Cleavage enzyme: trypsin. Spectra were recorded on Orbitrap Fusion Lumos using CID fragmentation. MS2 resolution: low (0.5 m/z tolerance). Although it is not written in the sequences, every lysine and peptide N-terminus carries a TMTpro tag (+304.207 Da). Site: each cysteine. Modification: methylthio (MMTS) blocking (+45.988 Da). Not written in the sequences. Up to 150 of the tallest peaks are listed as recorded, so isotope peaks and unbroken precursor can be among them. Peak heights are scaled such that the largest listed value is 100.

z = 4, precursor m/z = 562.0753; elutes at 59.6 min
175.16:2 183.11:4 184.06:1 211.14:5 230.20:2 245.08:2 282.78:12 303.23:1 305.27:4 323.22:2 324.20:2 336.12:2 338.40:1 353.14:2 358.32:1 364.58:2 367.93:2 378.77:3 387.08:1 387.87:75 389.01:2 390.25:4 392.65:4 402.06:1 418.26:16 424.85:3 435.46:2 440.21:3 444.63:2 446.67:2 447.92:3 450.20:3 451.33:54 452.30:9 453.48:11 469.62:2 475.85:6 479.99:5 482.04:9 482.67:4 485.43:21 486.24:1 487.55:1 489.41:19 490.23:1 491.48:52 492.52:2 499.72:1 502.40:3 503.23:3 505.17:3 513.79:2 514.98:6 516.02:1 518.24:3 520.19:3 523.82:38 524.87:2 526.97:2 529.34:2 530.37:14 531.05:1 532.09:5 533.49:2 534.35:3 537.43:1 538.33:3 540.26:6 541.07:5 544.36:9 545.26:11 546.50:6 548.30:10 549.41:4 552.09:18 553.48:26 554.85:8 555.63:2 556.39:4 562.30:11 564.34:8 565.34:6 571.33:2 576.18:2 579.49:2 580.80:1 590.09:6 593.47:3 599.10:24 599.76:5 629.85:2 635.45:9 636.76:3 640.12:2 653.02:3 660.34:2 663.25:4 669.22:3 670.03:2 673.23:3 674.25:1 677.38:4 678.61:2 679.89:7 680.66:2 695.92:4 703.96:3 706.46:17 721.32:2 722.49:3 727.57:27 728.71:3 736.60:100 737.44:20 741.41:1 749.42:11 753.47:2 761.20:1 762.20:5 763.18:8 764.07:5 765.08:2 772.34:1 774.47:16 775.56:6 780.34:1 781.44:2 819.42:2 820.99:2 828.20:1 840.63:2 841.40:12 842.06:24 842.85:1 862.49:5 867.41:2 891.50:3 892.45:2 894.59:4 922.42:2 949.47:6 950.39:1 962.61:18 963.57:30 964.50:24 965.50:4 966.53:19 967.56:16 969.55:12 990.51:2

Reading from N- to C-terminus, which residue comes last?
That is lysine (K).

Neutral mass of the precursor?
A neutral mass of 2244.272 Da follows from (m/z − 1.00728) × 4.

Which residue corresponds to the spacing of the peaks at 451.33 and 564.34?
The spacing of 113.01 matches leucine or isoleucine (L/I), whose residue mass is 113.08.

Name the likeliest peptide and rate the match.
- YHVMANHNSLPILK | 99%

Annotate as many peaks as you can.
b_10^2 at 736.60; y_4^2 at 387.87; y_1 at 451.33; b_10^3 at 491.48; b_11^3 at 523.82; b_10-H2O^2 at 727.57; b_13^3 at 599.10; b_4^2 at 418.26; y_4 at 774.47; y_2^2 at 282.78; b_12^2 at 841.40; y_7^2 at 545.26; y_1 iso1 at 452.30; y_2 at 564.34; y_4 iso1 at 775.56